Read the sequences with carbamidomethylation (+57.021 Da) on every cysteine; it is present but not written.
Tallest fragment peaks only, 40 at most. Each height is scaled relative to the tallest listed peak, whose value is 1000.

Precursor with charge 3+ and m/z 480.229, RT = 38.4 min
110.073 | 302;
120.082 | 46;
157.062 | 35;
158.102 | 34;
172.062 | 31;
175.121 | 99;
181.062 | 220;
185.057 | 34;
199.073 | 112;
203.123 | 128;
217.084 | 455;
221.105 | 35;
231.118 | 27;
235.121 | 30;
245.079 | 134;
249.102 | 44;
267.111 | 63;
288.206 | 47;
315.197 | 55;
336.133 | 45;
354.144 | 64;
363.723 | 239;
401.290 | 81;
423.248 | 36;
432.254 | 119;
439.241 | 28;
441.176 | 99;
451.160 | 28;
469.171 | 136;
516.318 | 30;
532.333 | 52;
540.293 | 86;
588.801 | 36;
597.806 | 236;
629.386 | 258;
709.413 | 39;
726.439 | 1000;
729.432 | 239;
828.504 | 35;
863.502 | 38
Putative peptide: DEDSEHPPMILR
How sure: 0.99
Modifications: none | Molecular formula: C60H95N17O22S | Calculated monoisotopic mass: 1437.6558 Da | From protein: WD repeat domain phosphoinositide-interacting protein 2 (WIPI2, Q9Y4P8) | Position in protein: 441-452 | Organism: Homo sapiens | Neutral mass: 1437.665 Da
Peak assignments:
110.073 | 302 imm. H;
120.082 | 46 none;
157.062 | 35 none;
158.102 | 34 none;
172.062 | 31 none;
175.121 | 99 y1;
181.062 | 220 none;
185.057 | 34 none;
199.073 | 112 none;
203.123 | 128 none;
217.084 | 455 a2;
221.105 | 35 none;
231.118 | 27 none;
235.121 | 30 int(HP);
245.079 | 134 b2;
249.102 | 44 int(EH-H2O);
267.111 | 63 int(EH);
288.206 | 47 y2;
315.197 | 55 y5++;
336.133 | 45 int(SEH-H2O);
354.144 | 64 int(SEH);
363.723 | 239 y6++;
401.290 | 81 y3;
423.248 | 36 none;
432.254 | 119 y7++;
439.241 | 28 int(PPMI);
441.176 | 99 none;
451.160 | 28 none;
469.171 | 136 int(DSEH);
516.318 | 30 none;
532.333 | 52 y4;
540.293 | 86 y9++;
588.801 | 36 y10-H2O++;
597.806 | 236 y10++;
629.386 | 258 y5;
709.413 | 39 y6-NH3;
726.439 | 1000 y6;
729.432 | 239 none;
828.504 | 35 none;
863.502 | 38 y7

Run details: The biological material was derived from Homo sapiens. Frag. method: HCD.